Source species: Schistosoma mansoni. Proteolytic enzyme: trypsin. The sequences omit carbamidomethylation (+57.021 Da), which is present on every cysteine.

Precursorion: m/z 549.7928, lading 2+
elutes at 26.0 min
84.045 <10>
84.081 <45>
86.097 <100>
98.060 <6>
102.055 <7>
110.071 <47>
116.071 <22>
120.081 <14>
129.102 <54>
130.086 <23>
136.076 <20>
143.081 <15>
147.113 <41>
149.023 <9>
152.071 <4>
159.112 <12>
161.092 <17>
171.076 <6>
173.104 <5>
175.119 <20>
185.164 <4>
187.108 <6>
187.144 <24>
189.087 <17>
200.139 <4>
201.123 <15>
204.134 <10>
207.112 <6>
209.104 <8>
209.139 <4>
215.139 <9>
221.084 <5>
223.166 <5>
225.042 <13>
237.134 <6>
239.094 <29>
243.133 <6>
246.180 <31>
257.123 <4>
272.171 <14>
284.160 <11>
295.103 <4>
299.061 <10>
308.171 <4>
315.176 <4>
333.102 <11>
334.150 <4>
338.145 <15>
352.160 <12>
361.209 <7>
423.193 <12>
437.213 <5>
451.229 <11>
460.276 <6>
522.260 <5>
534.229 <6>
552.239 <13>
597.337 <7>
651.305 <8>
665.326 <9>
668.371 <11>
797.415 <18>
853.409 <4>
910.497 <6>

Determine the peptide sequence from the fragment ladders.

With m/z 549.7928 and charge 2+, the precursor has a neutral mass of 1097.571 Da.

With water plus a proton (19.018) as the starting point, the y ladder from the C-terminus reads:
y1 147.113: +128.095 = K
y2 246.180: +99.067 = V
y3 361.209: +115.029 = D
y4 460.276: +99.067 = V
y5 597.337: +137.061 = H
y6 668.371: +71.034 = A
y7 797.415: +129.044 = E
y8 910.497: +113.082 = L/I
Last y ion to whole peptide (MH+): 188.08 = a mass that would fit G + M, or S + T

b ladder as read from the N-terminus, with a proton (1.007) as the base:
b2 189.087: +188.080 = a mass that would fit G + M, or S + T
b? 853.409: +664.322 = residues left unassigned
Last b ion to MH+ minus water: 227.16 = a mass that would fit K + V

Combined: <188.080>LEAHVDVK. These steps give only the mass of each gap. Leu and Ile weigh the same, so both are written L.

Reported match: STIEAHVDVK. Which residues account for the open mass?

Gap 188.080 -> ST (188.080)
Whole peptide: calculated 1097.572 Da, measured 1097.571.

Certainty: 0.99
Assigned peaks: 84.045 is Imm-E-H2O, 84.081 is Imm-K-NH3, 86.097 is Imm-L/I, 102.055 is Imm-E, 110.071 is Imm-H, 129.102 is y1-H2O+, 130.086 is y1-NH3+, 147.113 is y1+, 161.092 is a2+, 171.076 is b2-H2O+, 189.087 is b2+, 246.180 is y2+, 284.160 is b3-H2O+, 308.171 is AHV internal, 338.145 is EAH internal, 352.160 is HVD internal, 361.209 is y3+, 437.213 is EAHV internal, 451.229 is IEAH internal, 460.276 is y4+, 597.337 is y5+, 668.371 is y6+, 797.415 is y7+, 853.409 is b8+, 910.497 is y8+